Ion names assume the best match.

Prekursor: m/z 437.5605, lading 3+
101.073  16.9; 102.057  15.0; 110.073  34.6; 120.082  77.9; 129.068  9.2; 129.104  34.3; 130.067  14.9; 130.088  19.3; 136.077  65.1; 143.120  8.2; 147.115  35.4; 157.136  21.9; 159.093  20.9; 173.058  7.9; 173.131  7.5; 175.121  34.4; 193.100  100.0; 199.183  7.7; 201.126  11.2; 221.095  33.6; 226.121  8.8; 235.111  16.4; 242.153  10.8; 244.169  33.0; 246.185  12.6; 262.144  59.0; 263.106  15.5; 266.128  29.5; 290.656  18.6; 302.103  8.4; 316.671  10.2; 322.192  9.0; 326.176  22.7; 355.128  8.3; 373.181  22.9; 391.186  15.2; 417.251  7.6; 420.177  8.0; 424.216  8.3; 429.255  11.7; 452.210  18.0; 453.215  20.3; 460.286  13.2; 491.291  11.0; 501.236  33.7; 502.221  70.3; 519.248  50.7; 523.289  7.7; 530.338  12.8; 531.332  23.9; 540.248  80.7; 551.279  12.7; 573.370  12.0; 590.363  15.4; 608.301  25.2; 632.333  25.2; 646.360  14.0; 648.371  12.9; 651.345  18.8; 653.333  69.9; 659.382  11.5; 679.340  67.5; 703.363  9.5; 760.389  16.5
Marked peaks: 502.221 y4-NH3; 679.340 b7; 262.144 y2; 519.248 y4; 147.115 y1; 110.073 immonium H; 129.104 y1-H2O; 501.236 y4-H2O; 266.128 b3; 608.301 b6; 632.333 y5; 159.093 immonium W; 130.088 y1-NH3; 651.345 a7; 452.210 b4; 101.073 a2; 760.389 y7; 391.186 y3; 102.057 immonium E; 551.279 b5; 242.153 int(GAI); 316.671 y5^2; 129.068 b2; 424.216 a4
Best candidate: GAHWVGAIQEDK
Estimated confidence: 99%
Modifications: none | Molecular formula: C58H87N17O18 | Monoisotopic mass: 1309.6415 Da | Share of listed intensity explained: 42% | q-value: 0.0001

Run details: The sample: material: bacterial cells; medium: meat simulation medium; time: exponential growth phase. For digestion, trypsin was used. The peptide ions were fragmented by HCD; the mass spectrometer was Q Exactive HF-X.